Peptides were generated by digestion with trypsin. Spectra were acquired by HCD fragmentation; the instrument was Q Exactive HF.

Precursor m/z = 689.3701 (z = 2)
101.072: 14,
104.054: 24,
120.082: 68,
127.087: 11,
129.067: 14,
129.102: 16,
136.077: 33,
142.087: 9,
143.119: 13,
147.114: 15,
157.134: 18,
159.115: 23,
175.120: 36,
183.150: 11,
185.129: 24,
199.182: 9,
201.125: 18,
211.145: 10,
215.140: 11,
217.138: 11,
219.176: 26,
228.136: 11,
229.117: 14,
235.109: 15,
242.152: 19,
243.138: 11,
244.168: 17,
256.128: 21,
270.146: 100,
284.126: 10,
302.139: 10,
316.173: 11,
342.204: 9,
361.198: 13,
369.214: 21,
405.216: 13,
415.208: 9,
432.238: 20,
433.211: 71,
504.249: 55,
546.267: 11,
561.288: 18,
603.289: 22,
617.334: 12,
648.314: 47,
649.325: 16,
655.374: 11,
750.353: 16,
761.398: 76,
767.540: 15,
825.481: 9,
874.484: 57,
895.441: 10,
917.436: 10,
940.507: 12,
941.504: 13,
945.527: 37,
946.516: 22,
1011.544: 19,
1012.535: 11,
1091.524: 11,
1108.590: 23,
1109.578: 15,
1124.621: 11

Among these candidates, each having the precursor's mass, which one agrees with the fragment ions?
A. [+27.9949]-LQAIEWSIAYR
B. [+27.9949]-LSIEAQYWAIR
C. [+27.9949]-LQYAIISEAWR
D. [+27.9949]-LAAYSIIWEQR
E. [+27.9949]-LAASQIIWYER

C, that is, [+27.9949]-LQYAIISEAWR. b and y ions with a match: 4 for A, 4 for B, 13 for C, 3 for D and 2 for E.

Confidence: 90%
Marked peaks: 270.15 = b2, 761.40 = y6, 433.21 = b3, 874.48 = y7, 504.25 = b4, 648.31 = y5, 945.53 = y8, 175.12 = y1, 136.08 = imm Y, 185.13 = int(AI), 1108.59 = y9, 432.24 = y3, 242.15 = a2, 157.13 = int(AI-CO), 201.13 = int(IS), 235.11 = int(YA), 101.07 = imm Q, 361.20 = y2, 405.22 = a3, 617.33 = b5, 142.09 = b1, 415.21 = y3-NH3